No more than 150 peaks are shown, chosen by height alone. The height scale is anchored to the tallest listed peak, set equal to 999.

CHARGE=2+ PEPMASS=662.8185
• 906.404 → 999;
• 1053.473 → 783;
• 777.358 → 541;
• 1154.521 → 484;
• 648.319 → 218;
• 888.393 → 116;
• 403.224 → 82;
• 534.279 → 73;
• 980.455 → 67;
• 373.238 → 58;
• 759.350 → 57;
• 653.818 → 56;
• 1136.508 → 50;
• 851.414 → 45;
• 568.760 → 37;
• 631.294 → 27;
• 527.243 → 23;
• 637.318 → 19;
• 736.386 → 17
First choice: GLTFEENMVER (0.99)
Elemental formula: C56H89N15O20S; Theoretical neutral mass: 1323.6129 Da; Precursor mass error: +7.2 ppm; Intensity explained: 95%; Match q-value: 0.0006; Precursor neutral mass: 1323.622 Da; Residues the ladder does not order: G1-L2, V9-R11
Ion assignments: 906.404: y7, 1053.473: y8, 777.358: y6, 1154.521: y9, 648.319: y5, 888.393: y7-H2O, 403.224: y3, 534.279: y4, 759.350: y6-H2O, 653.818: prec-H2O 2+, 1136.508: y9-H2O, 568.760: y9-H2O 2+, 631.294: y5-NH3, 527.243: y8 2+

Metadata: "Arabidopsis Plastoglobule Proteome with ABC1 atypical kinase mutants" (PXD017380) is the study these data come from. The sample was sourced from Arabidopsis thaliana. The sample: strain: Col-0; time: 2.5 weeks growth; medium: soil, 16 hour photoperiod. Proteolysis was carried out with trypsin. Measurements were performed with Q Exactive as the instrument.